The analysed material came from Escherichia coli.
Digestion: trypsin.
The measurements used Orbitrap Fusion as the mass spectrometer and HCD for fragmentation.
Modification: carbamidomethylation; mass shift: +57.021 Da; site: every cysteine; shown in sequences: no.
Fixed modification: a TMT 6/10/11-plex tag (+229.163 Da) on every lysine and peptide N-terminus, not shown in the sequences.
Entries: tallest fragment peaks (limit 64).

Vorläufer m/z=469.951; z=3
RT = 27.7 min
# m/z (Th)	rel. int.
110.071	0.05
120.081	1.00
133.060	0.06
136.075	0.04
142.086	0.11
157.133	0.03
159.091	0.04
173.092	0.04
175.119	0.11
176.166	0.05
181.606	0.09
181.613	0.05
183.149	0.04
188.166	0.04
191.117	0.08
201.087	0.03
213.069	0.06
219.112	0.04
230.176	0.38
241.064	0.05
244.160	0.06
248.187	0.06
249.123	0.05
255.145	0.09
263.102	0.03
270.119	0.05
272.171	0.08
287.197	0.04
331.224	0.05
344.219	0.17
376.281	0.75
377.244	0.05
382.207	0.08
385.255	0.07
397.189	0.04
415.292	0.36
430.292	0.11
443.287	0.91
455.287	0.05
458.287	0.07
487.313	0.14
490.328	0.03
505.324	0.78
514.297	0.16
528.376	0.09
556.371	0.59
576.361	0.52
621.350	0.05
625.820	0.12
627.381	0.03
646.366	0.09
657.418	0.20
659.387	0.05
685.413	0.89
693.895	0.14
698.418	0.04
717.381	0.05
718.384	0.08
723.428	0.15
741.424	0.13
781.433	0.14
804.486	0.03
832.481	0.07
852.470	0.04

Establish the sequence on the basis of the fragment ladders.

Neutral precursor mass: 1406.831 Da, from m/z 469.951 at charge 3+.

y series, C-terminal residue first, counted from water plus a proton (19.018):
y1 376.281: +357.263 = K(+229.16)
y2 505.324: +129.043 = E
y3 576.361: +71.037 = A
y4 723.428: +147.067 = F
y5 852.470: +129.042 = E
Subtracting the last y ion from MH+: 555.37 = an unassigned stretch

The b ladder begins at 1.007 (a proton) and is read from the N-terminus:
b1 287.197: +286.190 = G with the terminal +229.16
b2 344.219: +57.022 = G
b3 443.287: +99.068 = V
b4 556.371: +113.084 = L/I
b5 685.413: +129.042 = E
b6 832.481: +147.068 = F
Beyond the last b ion, up to the whole peptide (MH+, less water): 557.35 = an unassigned stretch

For the matched peptide, GGVIEFAEK, the calculated mass is 1406.818 Da. The masses do not tell L from I, so that choice is not read from the ladders.

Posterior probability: 99%
Marked peaks:
- y1, 376.281
- y2, 505.324
- y3, 576.361
- y4, 723.428
- y5, 852.470
- b1, 287.197
- b2, 344.219
- b3, 443.287
- b4, 556.371
- b5, 685.413
- b6, 832.481
- y2-H2O, 487.313
- y2-H2O++, 244.160
- a3, 415.292
- a4, 528.376
- a5, 657.418
- a6, 804.486
- int AE-CO, 173.092
- int AE, 201.087
- immonium F, 120.081